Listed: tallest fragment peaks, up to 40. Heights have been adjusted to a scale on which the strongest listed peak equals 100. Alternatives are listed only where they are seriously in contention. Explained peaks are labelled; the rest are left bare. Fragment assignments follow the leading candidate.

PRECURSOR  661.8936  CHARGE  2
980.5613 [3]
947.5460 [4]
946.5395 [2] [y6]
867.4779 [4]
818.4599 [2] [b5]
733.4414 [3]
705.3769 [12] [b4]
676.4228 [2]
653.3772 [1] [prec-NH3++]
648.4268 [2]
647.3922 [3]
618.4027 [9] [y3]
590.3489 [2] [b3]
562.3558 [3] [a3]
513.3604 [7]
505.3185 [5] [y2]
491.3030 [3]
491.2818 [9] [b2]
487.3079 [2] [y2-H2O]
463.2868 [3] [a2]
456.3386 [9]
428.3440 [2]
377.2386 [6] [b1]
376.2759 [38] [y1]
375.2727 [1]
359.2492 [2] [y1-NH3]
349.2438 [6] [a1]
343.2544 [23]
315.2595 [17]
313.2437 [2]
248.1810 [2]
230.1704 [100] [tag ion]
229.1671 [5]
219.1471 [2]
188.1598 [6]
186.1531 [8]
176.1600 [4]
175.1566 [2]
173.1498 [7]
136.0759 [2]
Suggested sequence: [TMT6plex]-FNVDIEK[TMT6plex] [0.99]
Chemical formula: C55[13C]8H101N11[15N]2O17
Share of listed intensity explained: 62%
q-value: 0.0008
Likely co-fragmented peptide: [TMT6plex]-LLGYGVDK[TMT6plex], charge 2, m/z 661.91; its peaks: 456.34: b2 | 491.30: y2 | 513.36: b3 | 647.39: y4 | 676.42: b4 | 733.44: b5 | 867.48: y6 | 947.55: b7 | 980.56: y7

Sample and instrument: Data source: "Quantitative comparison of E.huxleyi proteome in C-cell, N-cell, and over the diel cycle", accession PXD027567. The sample under study is from Emiliania huxleyi. The protease used was trypsin. Instrument: Q Exactive HF; fragmentation: HCD.